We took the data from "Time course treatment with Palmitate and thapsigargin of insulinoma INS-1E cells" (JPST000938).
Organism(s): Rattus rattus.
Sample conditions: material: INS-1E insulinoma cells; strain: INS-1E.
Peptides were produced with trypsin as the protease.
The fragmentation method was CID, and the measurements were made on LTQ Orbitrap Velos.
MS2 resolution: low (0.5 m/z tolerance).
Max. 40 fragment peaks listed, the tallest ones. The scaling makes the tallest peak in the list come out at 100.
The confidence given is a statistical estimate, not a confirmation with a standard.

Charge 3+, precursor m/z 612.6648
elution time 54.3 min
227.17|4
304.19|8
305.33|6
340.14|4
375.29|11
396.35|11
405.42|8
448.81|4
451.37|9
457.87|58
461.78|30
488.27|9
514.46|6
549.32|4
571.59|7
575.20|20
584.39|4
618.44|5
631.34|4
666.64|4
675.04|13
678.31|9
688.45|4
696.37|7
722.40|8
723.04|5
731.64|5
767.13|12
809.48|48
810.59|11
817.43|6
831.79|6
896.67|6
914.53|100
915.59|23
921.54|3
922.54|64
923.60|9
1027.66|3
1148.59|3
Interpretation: (itraq8)-SC(cam)GSLLPELSLAER [0.99]
Chemical formula: C71[13C]7H134N21[15N]O26S
Calculated monoisotopic mass: 1834.9766 Da
Precursor error: -2.2 ppm
Share of listed intensity explained: 86%
Bonds covered: 9 of 13
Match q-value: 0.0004
Observed mass: 1834.973 Da
Stretches of unproven order: S1-S4, E13-R14
Fragment assignments:
227.17|4 (unknown)
304.19|8 (y2)
305.33|6 (unknown)
340.14|4 (unknown)
375.29|11 (y3)
396.35|11 (unknown)
405.42|8 (b5++)
448.81|4 (y8-H2O++)
451.37|9 (unknown)
457.87|58 (y8++)
461.78|30 (b6++)
488.27|9 (y4)
514.46|6 (y9++)
549.32|4 (unknown)
571.59|7 (unknown)
575.20|20 (y5 or b8++)
584.39|4 (unknown)
618.44|5 (unknown)
631.34|4 (b9++)
666.64|4 (unknown)
675.04|13 (b10++)
678.31|9 (b4-H2O)
688.45|4 (y6)
696.37|7 (b4)
722.40|8 (b11-H2O++)
723.04|5 (unknown)
731.64|5 (b11++)
767.13|12 (b12++)
809.48|48 (b5)
810.59|11 (b5 13C)
817.43|6 (y7)
831.79|6 (unknown)
896.67|6 (unknown)
914.53|100 (y8)
915.59|23 (y8 13C)
921.54|3 (unknown)
922.54|64 (b6)
923.60|9 (b6 13C)
1027.66|3 (y9)
1148.59|3 (b8)